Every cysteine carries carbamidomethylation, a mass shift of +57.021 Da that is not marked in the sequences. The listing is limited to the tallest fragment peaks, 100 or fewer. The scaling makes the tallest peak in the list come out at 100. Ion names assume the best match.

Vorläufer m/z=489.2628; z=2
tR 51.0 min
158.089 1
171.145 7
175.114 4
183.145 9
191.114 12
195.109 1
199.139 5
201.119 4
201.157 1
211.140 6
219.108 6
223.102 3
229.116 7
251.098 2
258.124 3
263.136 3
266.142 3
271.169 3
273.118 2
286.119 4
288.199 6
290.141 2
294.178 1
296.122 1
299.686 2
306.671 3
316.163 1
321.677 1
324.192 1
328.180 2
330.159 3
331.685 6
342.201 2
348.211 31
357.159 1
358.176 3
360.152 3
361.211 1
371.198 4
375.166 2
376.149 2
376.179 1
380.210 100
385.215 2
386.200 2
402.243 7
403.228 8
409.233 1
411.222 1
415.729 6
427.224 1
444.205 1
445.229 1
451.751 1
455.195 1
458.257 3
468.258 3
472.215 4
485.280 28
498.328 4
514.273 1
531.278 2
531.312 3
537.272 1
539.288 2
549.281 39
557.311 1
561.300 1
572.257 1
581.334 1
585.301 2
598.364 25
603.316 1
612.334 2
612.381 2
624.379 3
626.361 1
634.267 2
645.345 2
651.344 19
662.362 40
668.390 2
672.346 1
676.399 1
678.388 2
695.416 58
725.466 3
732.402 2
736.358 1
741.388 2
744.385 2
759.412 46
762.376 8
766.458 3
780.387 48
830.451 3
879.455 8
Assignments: 288.199 -> y2+, 402.243 -> y3+, 549.281 -> y4+, 662.362 -> y5+, 331.685 -> y5++, 759.412 -> y6+, 380.210 -> y6++, 830.451 -> y7+, 415.729 -> y7++, 219.108 -> b2+, 316.163 -> b3+, 158.089 -> y1-NH3+, 385.215 -> y3-NH3+, 485.280 -> y4-CH4SO+, 598.364 -> y5-CH4SO+, 299.686 -> y5-CH4SO++, 695.416 -> y6-CH4SO+, 348.211 -> y6-CH4SO++, 766.458 -> y7-CH4SO+, 191.114 -> a2+, 358.176 -> int. PLM[Oxidation], 375.166 -> int. LM[Oxidation]N, 585.301 -> int. PLM[Oxidation]NI
Candidate sequences:
1. FAPLM[Oxidation]NIR: 99%
Formula: C44H72N12O11S
Theoretical neutral mass: 976.5164 Da
Error: -5.5 ppm
Backbone bonds with an ion: 6 of 7
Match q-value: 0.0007
Protein match: Major capsid protein (gp32, A9J7B7)
Protein positions: 40-47
Neutral mass: 976.511 Da

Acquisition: The origin of the sample is Pseudomonas phage LUZ19. The sample was digested using trypsin. Instrument of acquisition: impact II.